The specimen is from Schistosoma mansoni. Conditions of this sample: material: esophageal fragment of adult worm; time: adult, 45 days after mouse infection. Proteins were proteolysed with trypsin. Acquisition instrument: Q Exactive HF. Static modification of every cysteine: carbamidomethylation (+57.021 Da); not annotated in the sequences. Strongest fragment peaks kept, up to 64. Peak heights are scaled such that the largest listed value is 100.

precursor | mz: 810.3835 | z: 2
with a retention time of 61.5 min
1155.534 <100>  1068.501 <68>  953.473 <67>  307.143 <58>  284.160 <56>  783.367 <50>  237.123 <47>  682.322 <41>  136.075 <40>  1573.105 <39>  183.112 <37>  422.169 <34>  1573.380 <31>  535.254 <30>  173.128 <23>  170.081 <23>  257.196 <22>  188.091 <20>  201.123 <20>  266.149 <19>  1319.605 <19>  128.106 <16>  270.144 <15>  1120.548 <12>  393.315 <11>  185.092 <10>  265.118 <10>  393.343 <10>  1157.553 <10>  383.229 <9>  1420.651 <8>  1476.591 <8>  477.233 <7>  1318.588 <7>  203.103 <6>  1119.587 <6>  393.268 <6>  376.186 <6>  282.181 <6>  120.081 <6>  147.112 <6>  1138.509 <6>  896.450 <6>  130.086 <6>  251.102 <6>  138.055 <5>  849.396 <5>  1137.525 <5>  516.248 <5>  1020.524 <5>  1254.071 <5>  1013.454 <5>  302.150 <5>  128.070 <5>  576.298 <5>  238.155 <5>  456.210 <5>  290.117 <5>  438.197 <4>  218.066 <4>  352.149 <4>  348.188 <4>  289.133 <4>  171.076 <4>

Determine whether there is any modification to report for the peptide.
Yes. Reportable: deamidation on N6.

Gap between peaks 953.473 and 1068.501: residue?
Peak-to-peak difference 115.028; matches asparagine (N) with deamidation, residue mass 115.027.

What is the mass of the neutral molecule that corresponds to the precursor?
1618.752 Da, which is the difference m/z − 1.00728 multiplied by 2.

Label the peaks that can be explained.
y1 +K 147.112
y2 +C 307.143
y3 +D 422.169
y4 +L 535.254
y5 +F 682.322
y6 +T 783.367
y7 +L 896.450
y8 +G 953.473
y9 +N[+0.9840] 1068.501
y10 +S 1155.534
y11 +Y 1318.588
b2 +VT 201.123
y1-NH3 130.086
y2-H2O 289.133
y2-NH3 290.117
y10-H2O 1137.525
y10-NH3 1138.509
b2-H2O 183.112
b3-H2O 284.160
a2 173.128
int. TT-H2O 185.092
int. TT 203.103
int. TY-CO 237.123
int. YS 251.102
int. TY 265.118
int. TYS 352.149
int. FLD 376.186
int. TFLD 477.233
imm(F) 120.081
imm(Y) 136.075

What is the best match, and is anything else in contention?
VTTYSN[+0.9840]GLTFLDCK
Match confidence: near certain, 99%
Other candidates: none

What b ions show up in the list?
b2.

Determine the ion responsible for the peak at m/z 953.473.
The peak at m/z 953.473 belongs to y8, i.e. the last 8 residues (GLTFLDCK), charge 1+.

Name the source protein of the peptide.
Transforming growth factor-beta-induced protein ig-h3 (A0A3Q0KT37), residues 181 to 194.

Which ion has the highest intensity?
m/z 1155.534 represents y10, namely the last 10 residues (SNGLTFLDCK), charge 1+.